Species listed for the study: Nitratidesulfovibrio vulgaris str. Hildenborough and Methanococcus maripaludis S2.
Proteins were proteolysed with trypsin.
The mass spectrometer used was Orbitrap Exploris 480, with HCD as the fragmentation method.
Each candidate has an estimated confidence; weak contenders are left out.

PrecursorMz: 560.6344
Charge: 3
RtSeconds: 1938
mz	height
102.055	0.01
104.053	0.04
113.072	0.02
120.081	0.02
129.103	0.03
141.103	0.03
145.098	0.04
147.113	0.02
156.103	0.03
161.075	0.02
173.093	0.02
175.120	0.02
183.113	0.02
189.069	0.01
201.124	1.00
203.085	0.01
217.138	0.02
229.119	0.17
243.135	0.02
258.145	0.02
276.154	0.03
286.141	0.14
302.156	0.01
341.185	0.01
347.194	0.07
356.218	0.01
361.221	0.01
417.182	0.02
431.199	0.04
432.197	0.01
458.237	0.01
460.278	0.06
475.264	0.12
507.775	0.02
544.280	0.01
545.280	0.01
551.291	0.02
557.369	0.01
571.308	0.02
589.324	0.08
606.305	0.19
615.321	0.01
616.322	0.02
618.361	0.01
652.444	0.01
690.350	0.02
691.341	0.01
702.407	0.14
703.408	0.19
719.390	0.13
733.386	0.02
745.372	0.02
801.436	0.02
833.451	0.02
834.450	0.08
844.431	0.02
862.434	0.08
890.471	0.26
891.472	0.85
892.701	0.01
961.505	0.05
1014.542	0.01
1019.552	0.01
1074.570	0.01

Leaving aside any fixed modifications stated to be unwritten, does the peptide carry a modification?
None.

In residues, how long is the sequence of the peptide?
15 amino acid residues.

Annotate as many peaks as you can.
175.12  y1 +R
361.22  y3 +SV
475.26  y4 +N
606.31  y5 +M
719.39  y6 +L
173.09  b2 +TA
618.36  b6
733.39  b7 +D
862.43  b8 +E
961.51  b9 +V
458.24  y4-NH3
801.44  y7-NH3
844.43  b8-H2O
145.10  a2
102.06  Imm-E
104.05  Imm-M
120.08  Imm-F

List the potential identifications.
TAFKVADEVLMNSVR, probability 99%
Probably co-isolated: DIGMLELAEK [z=2] - y1 147.11, b2 229.12, b3 286.14, y3 347.19, b4 417.18, y4 460.28, y5 589.32, y6 702.41, y7 833.45, y8 890.47